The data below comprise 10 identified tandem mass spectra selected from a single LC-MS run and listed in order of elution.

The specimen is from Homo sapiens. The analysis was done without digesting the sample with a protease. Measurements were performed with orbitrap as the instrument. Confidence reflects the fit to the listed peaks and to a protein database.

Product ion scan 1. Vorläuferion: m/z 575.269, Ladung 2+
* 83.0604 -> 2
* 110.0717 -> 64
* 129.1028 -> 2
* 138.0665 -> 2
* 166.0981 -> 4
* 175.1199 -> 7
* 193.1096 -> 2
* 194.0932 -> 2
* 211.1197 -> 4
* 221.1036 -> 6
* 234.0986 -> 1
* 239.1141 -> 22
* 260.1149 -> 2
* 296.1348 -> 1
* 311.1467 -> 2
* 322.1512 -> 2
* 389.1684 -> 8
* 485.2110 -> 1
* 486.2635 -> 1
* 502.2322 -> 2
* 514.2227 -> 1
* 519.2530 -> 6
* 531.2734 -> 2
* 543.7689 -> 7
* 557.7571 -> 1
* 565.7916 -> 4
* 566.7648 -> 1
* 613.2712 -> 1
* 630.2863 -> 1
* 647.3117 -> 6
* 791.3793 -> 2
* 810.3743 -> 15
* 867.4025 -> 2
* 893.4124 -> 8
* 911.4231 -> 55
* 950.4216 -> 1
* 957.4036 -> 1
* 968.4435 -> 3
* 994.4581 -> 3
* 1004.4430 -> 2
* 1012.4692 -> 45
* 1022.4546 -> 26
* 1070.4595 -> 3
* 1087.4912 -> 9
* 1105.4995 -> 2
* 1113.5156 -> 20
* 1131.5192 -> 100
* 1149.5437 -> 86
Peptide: HTTYQSQER (0.99)
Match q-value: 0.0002
Ion assignments:
* 110.07 = imm. H
* 911.42 = y_7
* 1012.47 = y_8
* 239.11 = b_2
* 810.37 = y_6
* 893.41 = y_7-18
* 175.12 = y_1
* 221.10 = b_2-18
* 647.31 = y_5
* 519.25 = y_4
* 211.12 = a_2
* 994.46 = y_8-18
* 322.15 = b_3-18
* 630.29 = y_5-17
* 613.27 = b_5-18
* 957.40 = b_8-18
* 485.21 = b_4-18

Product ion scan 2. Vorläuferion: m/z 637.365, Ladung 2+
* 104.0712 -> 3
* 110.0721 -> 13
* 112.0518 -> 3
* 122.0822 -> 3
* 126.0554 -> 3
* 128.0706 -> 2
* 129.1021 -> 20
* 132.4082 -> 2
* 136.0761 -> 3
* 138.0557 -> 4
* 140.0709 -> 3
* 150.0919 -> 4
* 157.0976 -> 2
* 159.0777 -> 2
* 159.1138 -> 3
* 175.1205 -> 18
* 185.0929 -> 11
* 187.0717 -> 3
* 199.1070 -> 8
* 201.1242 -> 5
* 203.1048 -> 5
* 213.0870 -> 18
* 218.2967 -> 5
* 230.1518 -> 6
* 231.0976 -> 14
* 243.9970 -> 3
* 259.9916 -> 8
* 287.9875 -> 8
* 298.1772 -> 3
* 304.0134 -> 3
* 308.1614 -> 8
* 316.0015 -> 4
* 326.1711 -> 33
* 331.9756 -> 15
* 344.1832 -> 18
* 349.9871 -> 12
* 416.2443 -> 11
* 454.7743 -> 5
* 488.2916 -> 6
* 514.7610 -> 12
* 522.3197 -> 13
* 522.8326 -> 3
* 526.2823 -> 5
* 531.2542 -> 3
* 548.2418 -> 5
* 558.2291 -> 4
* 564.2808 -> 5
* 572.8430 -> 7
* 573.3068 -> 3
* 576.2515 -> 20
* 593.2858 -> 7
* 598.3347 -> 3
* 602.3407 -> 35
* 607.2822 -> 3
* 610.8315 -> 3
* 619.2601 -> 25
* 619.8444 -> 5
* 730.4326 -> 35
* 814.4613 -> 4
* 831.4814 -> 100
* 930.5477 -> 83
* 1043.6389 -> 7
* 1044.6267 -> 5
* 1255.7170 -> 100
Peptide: ETIVTKNGQKR (0.99)
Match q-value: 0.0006
Ion assignments:
* 831.48 = y_7
* 930.55 = y_8
* 730.43 = y_6
* 602.34 = y_5
* 326.17 = b_3-18
* 344.18 = b_3
* 213.09 = b_2-18
* 175.12 = y_1
* 231.10 = b_2
* 522.32 = y_9(2+)
* 416.24 = y_7(2+)
* 1043.64 = y_9
* 572.84 = y_10(2+)
* 230.15 = int(TK)
* 488.29 = y_4
* 201.12 = int(VT)
* 203.10 = a_2
* 526.28 = b_5-18
* 814.46 = y_7-17

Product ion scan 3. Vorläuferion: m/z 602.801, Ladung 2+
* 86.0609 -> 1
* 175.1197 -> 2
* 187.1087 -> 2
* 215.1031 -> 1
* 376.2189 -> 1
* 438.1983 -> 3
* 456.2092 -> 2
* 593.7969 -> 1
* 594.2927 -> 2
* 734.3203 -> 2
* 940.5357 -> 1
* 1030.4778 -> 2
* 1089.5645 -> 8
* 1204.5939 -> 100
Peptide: DVVRSESQER (0.90)
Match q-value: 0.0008
Ion assignments:
* 1204.59 = p
* 1089.56 = y_9
* 175.12 = y_1
* 594.29 = p-17(2+)
* 1030.48 = b_9
* 187.11 = a_2
* 215.10 = b_2
* 593.80 = p-18(2+)

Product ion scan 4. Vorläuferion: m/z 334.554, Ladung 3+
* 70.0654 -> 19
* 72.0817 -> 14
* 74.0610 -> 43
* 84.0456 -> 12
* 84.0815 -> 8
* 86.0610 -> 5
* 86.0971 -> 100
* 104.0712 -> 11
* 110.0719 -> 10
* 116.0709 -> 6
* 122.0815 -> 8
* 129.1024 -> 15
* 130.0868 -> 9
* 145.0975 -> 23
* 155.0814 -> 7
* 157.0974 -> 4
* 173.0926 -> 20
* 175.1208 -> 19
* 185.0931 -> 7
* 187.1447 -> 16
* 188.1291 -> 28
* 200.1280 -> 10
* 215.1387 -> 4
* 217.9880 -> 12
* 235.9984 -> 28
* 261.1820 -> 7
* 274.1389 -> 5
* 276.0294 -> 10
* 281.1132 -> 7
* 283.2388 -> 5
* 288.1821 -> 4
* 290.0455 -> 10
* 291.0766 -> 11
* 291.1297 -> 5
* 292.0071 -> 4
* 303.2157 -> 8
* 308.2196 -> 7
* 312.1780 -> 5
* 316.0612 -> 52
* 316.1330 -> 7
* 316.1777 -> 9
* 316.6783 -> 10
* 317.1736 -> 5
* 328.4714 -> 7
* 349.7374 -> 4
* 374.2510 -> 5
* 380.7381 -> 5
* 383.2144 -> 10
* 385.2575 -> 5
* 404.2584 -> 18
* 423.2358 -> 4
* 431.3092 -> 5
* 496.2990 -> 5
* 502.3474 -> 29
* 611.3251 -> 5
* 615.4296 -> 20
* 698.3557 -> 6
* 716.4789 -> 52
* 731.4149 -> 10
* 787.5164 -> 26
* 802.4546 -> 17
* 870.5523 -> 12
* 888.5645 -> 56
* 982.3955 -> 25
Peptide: ITATIAKRK (0.99)
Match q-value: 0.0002
Ion assignments:
* 86.10 = imm. L/I
* 888.56 = y_8
* 716.48 = y_6
* 74.06 = y_1(2+)
* 502.35 = y_4
* 787.52 = y_7
* 145.10 = int(TA-28)
* 173.09 = int(TA)
* 615.43 = y_5
* 187.14 = a_2
* 129.10 = y_1-18
* 870.55 = y_8-18
* 130.09 = y_1-17
* 84.08 = imm. K-17
* 303.22 = y_2
* 155.08 = int(TA-18)
* 308.22 = y_5(2+)
* 385.26 = y_7-18(2+)
* 431.31 = y_3
* 274.14 = int(TAT)
* 215.14 = b_2
* 349.74 = y_6-18(2+)

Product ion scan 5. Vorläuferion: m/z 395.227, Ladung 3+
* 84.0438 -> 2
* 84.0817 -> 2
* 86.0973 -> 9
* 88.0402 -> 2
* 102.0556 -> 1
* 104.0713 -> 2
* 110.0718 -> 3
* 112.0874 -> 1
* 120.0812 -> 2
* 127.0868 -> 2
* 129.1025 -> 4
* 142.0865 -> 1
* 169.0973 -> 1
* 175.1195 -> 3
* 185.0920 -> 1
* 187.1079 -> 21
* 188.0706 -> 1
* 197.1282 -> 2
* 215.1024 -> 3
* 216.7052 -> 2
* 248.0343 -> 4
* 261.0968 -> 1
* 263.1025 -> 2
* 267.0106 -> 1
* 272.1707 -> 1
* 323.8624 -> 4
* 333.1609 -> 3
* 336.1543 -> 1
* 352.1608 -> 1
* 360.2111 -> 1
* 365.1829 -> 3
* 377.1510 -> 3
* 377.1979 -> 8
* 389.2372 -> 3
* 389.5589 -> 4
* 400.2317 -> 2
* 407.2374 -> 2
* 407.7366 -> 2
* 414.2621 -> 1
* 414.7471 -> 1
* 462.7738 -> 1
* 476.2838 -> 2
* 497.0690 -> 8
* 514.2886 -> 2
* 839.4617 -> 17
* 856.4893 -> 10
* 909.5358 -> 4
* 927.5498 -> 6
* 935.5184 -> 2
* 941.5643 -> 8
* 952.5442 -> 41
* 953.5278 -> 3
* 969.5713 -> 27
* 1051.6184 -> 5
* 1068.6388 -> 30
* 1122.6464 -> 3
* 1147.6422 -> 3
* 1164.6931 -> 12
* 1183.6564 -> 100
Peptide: DVIGSRRQPR (0.99)
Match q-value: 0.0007
Ion assignments:
* 952.54 = y_8-17
* 1068.64 = y_9
* 969.57 = y_8
* 187.11 = a_2
* 839.46 = y_7-17
* 856.49 = y_7
* 86.10 = imm. L/I
* 1051.62 = y_9-17
* 323.86 = y_8(3+)
* 215.10 = b_2
* 175.12 = y_1
* 476.28 = y_8-18(2+)
* 84.04 = imm. Q-17
* 400.23 = y_3
* 88.04 = a_1
* 112.09 = imm. R-17
* 272.17 = y_2

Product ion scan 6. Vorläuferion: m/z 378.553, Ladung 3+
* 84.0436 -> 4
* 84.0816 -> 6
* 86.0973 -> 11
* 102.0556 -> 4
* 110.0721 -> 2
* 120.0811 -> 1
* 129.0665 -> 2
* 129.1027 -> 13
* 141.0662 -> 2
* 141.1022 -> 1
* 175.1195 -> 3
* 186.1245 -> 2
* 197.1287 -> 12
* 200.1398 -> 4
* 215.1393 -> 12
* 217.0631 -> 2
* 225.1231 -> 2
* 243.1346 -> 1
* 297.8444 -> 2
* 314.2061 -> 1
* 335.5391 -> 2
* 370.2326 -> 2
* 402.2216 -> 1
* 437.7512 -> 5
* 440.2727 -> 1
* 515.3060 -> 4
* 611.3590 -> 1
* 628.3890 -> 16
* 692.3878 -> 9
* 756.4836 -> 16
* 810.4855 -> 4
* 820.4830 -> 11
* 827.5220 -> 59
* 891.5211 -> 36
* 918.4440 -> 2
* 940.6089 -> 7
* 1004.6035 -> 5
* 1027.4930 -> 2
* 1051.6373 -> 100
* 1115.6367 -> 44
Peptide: ELAKIM[Oxidation]RTR (0.99)
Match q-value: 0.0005
Ion assignments:
* 827.52 = y_7-64
* 891.52 = y_7
* 756.48 = y_6-64
* 628.39 = y_5-64
* 215.14 = a_2
* 86.10 = imm. L/I
* 820.48 = y_6
* 692.39 = y_5
* 940.61 = y_8-64
* 84.08 = imm. K-17
* 1004.60 = y_8
* 437.75 = y_7-17(2+)
* 515.31 = y_4-64
* 102.06 = a_1
* 84.04 = imm. E-18
* 175.12 = y_1
* 297.84 = y_7(3+)
* 225.12 = b_2-18
* 335.54 = y_8(3+)
* 243.13 = b_2

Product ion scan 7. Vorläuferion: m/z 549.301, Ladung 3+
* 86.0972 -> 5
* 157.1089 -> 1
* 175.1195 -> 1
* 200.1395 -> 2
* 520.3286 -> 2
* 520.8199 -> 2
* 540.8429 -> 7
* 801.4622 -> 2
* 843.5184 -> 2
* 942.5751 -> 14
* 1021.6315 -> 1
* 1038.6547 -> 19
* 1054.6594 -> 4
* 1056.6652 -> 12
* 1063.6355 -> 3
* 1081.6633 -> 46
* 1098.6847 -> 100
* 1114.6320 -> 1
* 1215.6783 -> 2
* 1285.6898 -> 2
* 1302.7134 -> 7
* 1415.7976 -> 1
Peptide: ETISTANKANAERLK (0.90)
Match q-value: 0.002
Ion assignments:
* 1302.71 = y_12
* 86.10 = imm. L/I
* 200.14 = y_3-17(2+)
* 1215.68 = y_11
* 1285.69 = y_12-17
* 801.46 = y_7
* 1415.80 = y_13
* 1114.63 = y_10

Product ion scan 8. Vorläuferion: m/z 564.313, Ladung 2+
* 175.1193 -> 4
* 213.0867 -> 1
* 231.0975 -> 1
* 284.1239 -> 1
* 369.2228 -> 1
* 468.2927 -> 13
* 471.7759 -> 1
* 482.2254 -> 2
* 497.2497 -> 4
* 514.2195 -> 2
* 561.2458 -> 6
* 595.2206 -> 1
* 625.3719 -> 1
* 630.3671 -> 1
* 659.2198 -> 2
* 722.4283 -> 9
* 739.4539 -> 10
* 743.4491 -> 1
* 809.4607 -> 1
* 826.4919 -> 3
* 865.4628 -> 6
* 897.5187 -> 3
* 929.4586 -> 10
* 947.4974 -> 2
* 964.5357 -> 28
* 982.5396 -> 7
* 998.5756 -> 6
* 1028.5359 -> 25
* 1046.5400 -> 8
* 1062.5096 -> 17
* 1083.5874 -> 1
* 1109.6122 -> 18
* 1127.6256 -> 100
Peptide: ETASPPTRIR (0.90)
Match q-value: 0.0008
Ion assignments:
* 739.45 = y_6
* 722.43 = y_6-17
* 998.58 = y_9
* 175.12 = y_1
* 897.52 = y_8
* 826.49 = y_7
* 284.12 = b_3-18
* 213.09 = b_2-18
* 231.10 = b_2
* 625.37 = y_5-17
* 809.46 = y_7-17

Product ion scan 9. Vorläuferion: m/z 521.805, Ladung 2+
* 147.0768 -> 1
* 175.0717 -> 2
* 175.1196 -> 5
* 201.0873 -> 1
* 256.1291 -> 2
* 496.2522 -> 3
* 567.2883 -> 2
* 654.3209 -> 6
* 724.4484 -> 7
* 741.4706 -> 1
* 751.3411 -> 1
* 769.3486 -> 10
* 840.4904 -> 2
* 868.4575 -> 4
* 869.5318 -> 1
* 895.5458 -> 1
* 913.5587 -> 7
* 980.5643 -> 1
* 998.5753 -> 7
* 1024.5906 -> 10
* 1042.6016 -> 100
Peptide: EATPRSILR (0.90)
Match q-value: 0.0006
Ion assignments:
* 1042.60 = p
* 724.45 = y_6-17
* 913.56 = y_8
* 175.12 = y_1
* 741.47 = y_6
* 201.09 = b_2
* 895.55 = y_8-18
Probable co-eluting peptide: SSVDSAFSSR [z=2] - b_2 175.07, y_4 496.25, y_5 567.29, y_6 654.32, y_7 769.35

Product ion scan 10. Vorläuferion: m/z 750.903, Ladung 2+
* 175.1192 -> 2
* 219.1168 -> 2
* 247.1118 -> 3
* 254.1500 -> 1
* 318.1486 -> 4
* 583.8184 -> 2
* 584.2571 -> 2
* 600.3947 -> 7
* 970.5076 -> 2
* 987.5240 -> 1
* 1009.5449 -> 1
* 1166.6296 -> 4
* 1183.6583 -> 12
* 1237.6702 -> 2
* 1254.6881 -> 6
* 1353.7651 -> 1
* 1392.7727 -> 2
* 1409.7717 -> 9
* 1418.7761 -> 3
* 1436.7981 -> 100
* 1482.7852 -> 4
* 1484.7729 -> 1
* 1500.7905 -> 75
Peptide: M[Oxidation]VAPVTGNDVGIRR (0.90)
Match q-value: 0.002
Ion assignments:
* 1500.79 = p
* 1183.66 = y_11
* 600.39 = y_5
* 1254.69 = y_12
* 318.15 = b_3
* 1166.63 = y_11-17
* 247.11 = b_2
* 1237.67 = y_12-17
* 175.12 = y_1
* 219.12 = a_2
* 970.51 = y_9-17
* 583.82 = y_11-17(2+)
* 987.52 = y_9
* 1353.77 = y_13
* 254.15 = b_3-64